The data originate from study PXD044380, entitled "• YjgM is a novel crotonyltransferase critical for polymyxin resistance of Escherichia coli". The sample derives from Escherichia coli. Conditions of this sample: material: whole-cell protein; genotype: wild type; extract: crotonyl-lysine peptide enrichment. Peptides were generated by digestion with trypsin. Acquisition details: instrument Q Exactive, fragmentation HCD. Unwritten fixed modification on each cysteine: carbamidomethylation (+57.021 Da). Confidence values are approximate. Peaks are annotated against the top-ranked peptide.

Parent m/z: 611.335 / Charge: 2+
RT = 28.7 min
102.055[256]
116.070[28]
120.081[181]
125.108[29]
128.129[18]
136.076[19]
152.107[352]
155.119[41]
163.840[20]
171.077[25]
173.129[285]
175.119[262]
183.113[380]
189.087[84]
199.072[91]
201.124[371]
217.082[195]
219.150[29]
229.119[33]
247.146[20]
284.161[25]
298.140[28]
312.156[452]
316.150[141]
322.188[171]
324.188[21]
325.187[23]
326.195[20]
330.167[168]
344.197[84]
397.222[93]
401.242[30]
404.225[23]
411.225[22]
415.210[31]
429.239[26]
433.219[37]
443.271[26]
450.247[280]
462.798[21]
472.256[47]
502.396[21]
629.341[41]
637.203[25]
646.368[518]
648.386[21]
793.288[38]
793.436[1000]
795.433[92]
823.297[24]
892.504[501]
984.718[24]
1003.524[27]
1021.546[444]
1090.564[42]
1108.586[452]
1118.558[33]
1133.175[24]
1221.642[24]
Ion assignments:
* 175.119 = y1 +R
* 322.188 = y2 +F
* 450.247 = y3 +Q
* 646.368 = y4 +K[+68.0262]
* 793.436 = y5 +F
* 397.222 = y5^2+
* 892.504 = y6 +V
* 1021.546 = y7 +E
* 1108.586 = y8 +S
* 201.124 = b2 +LS
* 330.167 = b3 +E
* 429.239 = b4 +V
* 433.219 = y3-NH3
* 629.341 = y4-NH3
* 1090.564 = y8-H2O
* 183.113 = b2-H2O
* 312.156 = b3-H2O
* 411.225 = b4-H2O
* 173.129 = a2
* 401.242 = a4
* 189.087 = internal SE-CO
* 199.072 = internal SE-H2O
* 217.082 = internal SE
* 219.150 = internal VF-CO
* 229.119 = internal EV
* 247.146 = internal VF
* 298.140 = internal SEV-H2O
* 316.150 = internal SEV
* 325.187 = internal K[+68.0262]Q
* 344.197 = internal FK[+68.0262]
* 472.256 = internal FK[+68.0262]Q
* 102.055 = immonium E
* 120.081 = immonium F
Proposed sequence: LSEVFK[+68.0262]QFR
Reliability: 99%
Theoretical neutral mass: 1220.6554 Da
Bond coverage: 8 of 8
Protein match: RNA polymerase sigma factor RpoD (rpoD, P00579)
Protein positions: 252-260
Organism: Escherichia coli
Stretches of unproven order: none